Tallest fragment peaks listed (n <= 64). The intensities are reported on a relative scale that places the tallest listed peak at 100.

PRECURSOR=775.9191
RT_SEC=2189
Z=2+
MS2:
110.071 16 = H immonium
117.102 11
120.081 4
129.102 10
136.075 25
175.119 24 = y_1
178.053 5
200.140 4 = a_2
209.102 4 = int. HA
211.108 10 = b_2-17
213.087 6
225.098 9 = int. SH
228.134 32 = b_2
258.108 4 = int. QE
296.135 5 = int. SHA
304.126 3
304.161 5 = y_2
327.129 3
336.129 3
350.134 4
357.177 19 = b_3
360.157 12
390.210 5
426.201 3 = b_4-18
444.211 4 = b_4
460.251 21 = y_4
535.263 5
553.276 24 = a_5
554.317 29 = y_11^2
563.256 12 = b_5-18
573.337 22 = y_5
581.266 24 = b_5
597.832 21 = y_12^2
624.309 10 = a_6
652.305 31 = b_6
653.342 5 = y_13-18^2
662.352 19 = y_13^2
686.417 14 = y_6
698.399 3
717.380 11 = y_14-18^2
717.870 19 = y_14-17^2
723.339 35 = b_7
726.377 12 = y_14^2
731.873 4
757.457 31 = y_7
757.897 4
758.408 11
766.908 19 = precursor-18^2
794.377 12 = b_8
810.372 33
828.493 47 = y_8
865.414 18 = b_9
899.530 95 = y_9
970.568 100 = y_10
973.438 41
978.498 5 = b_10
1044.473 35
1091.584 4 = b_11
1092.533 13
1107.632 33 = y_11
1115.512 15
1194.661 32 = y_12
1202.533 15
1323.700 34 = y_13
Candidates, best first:
- VQESHAAAAILGVER (0.99)
Mods: none | Chemical formula: C66H111N21O22 | Mass error: +1.5 ppm | Protein match: LmbE family protein (RAM_35985, A0A9R0P3Q7) | Residues: 61-75 | Protein's organism: Amycolatopsis mediterranei | Neutral mass: 1549.824 Da | Residues the ladder does not order: G12-V13
Probably mixed in: GEYSAAYSGFEGSAR (2+, m/z 776.34): b_3 350.134, y_4 390.210, y_8 810.372, y_9 973.438, y_10 1044.473, y_11 1115.512

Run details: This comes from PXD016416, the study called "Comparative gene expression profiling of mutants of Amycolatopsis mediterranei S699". Sample from Amycolatopsis mediterranei S699. Recorded for this sample: material: cells. The digesting enzyme was trypsin. These spectra were measured on Q Exactive.